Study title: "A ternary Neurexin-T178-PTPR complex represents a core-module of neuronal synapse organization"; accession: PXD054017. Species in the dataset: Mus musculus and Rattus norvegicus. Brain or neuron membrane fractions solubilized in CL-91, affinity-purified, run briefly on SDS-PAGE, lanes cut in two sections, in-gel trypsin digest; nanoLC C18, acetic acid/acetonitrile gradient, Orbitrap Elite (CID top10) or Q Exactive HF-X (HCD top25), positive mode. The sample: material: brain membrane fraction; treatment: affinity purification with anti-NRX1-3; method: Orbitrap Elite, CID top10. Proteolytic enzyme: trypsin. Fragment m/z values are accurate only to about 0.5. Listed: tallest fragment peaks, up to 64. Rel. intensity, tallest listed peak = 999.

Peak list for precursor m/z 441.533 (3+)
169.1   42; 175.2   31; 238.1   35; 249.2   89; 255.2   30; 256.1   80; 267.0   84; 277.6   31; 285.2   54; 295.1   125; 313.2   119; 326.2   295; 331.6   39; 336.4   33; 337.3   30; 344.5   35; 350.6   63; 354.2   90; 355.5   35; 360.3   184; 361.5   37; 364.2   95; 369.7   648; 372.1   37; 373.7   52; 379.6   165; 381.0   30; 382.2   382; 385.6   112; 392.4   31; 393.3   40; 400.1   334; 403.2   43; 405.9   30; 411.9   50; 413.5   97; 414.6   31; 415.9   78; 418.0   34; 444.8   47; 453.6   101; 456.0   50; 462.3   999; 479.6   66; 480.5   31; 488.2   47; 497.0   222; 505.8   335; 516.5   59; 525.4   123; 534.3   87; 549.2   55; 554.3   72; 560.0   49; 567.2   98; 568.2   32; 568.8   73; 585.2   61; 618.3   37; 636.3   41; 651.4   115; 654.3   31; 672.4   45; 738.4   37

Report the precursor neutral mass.
1321.577 Da, obtained as 3 × (m/z − 1.00728).

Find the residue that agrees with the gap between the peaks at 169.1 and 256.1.
The observed gap, 87.0, agrees with the residue mass of serine (S), 87.0.

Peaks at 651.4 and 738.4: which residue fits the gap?
The gap is 87.0, which matches serine (S), residue mass 87.0.

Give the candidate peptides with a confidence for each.
[-17.0265]-QGSGSGQSPGHGQR
Confidence: very strong, 99%

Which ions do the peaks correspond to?
b2+ (169.1) | y1+ (175.2) | y4++ (249.2) | b3+ (256.1) | b4-H2O+ (295.1) | b4+ (313.2) | y6++ (326.2) | y3+ (360.3) | y3+ 13C (361.5) | y7++ (369.7) | b5-H2O+ (382.2) | b9++ or y12+++ (385.6) | b5+ (400.1) | y9++ (462.3) | y10++ (505.8) | y11-H2O++ (525.4) | y11++ (534.3) | y5+ (554.3) | b7-H2O+ (567.2) | b7-H2O+ 13C (568.2) | b7+ (585.2) | y6+ (651.4) | b8+ (672.4) | y7+ (738.4)

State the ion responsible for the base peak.
m/z 462.3 represents y9++, namely the last 9 residues (GQSPGHGQR), charge 2+.